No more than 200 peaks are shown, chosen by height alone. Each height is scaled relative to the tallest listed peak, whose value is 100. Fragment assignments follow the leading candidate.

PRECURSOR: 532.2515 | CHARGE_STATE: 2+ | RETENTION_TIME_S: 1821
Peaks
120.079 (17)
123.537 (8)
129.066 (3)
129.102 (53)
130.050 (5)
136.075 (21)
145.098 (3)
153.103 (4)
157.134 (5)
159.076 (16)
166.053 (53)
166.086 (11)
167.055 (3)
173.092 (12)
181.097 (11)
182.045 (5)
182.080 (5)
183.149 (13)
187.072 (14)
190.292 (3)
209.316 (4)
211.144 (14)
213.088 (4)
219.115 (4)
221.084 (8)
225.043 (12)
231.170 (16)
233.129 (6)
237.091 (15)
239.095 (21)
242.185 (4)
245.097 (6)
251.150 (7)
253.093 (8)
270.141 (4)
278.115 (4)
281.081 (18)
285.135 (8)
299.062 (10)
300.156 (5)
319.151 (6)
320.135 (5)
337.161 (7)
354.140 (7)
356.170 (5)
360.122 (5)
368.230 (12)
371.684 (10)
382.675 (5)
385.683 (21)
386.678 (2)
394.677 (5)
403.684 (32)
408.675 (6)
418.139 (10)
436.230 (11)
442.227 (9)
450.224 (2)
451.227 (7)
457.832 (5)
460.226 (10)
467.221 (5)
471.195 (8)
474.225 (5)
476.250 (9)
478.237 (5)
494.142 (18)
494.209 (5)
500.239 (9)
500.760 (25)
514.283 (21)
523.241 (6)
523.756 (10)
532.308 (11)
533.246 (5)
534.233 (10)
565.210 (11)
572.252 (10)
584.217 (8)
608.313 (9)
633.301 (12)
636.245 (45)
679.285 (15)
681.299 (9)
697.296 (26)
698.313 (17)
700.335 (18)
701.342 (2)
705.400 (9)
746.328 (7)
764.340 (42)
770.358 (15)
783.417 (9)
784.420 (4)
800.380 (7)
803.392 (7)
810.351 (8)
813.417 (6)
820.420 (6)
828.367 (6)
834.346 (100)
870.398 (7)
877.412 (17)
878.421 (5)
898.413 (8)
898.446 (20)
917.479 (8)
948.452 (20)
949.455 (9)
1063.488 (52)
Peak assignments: 166.053 (y(1) +M[Oxidation]) | 281.081 (y(2) +D) | 418.139 (y(3) +H) | 565.210 (y(4) +F) | 636.245 (y(5) +A) | 764.340 (y(6) +K) | 382.675 (y(6)^2) | 187.072 (b(2) +DA) | 300.156 (b(3) +L) | 783.417 (b(7)) | 898.446 (b(8) +D) | 354.140 (y(3)-CH4SO) | 572.252 (y(5)-CH4SO) | 746.328 (y(6)-H2O) | 159.076 (a(2)) | 523.241 (precursor-H2O^2) | 1063.488 (precursor) | 356.170 (int AFH) | 120.079 (imm F) | 167.055 (y(1) 13C) | 784.420 (b(7) 13C)
Top candidate: DALKAFHDM[Oxidation] (0.99)
Mods: oxidation on M9
Chemical formula: C46H70N12O15S
Theoretical neutral mass: 1062.4804 Da
Precursor error: +7.5 ppm
Intensity explained: 27%
Bond coverage: 7 of 8
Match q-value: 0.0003
Protein's organism: Homo sapiens
Measured neutral mass: 1062.488 Da
Another precursor seems to contribute: M[Oxidation]PDHSIHLV (2+), giving 231.170 (y(2)) | 245.097 (b(2)) | 360.122 (b(3)) | 368.230 (y(3)) | 584.217 (b(5)) | 697.296 (b(6))

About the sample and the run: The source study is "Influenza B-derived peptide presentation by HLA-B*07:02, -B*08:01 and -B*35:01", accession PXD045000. organism=Homo sapiens. Experimental condition: strain: C1R.B*35:01; material: B-lymphoblastoid cells; genotype: transfected with HLA-B*35:01; treatment: uninfected; extract: HLA class I peptides immunopurified with W6/32 antibody; fraction: pool 8. Protease digestion: not performed. MS used: Q Exactive.